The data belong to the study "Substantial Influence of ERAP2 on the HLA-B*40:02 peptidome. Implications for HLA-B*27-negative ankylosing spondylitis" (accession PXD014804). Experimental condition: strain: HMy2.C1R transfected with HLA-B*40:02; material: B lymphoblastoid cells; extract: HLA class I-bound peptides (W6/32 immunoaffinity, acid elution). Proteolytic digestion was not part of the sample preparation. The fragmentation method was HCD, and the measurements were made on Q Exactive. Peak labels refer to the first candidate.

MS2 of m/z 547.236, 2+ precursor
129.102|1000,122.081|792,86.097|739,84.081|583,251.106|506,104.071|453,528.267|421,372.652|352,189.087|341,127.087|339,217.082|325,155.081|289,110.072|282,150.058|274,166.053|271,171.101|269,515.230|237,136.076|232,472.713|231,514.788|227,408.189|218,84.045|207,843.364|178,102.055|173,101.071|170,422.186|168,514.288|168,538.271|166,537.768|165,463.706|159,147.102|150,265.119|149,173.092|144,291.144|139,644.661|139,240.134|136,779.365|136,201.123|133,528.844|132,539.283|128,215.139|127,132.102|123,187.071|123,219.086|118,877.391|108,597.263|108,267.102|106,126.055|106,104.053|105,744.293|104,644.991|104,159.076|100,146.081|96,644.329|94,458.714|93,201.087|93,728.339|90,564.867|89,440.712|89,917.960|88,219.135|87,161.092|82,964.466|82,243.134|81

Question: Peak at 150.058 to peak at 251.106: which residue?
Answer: gap=101.048; residue=threonine (T); residue mass=101.048

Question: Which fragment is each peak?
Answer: y1 +M 150.06; y2 +T 251.11; y7 877.39; b2 +SE 217.08; b5 +KDH 597.26; b6 +M(ox) 744.29; b6²⁺ 372.65; b7 +V 843.36; b7²⁺ 422.19; b8²⁺ +T 472.71; b7-CH4SO 779.37; b8-H2O²⁺ 463.71; a2 189.09; imm E-H2O 84.05; imm K-NH3 84.08; imm E 102.06; imm M 104.05; imm H 110.07

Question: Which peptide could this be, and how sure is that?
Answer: SEKDHM(ox)VTM - 0.99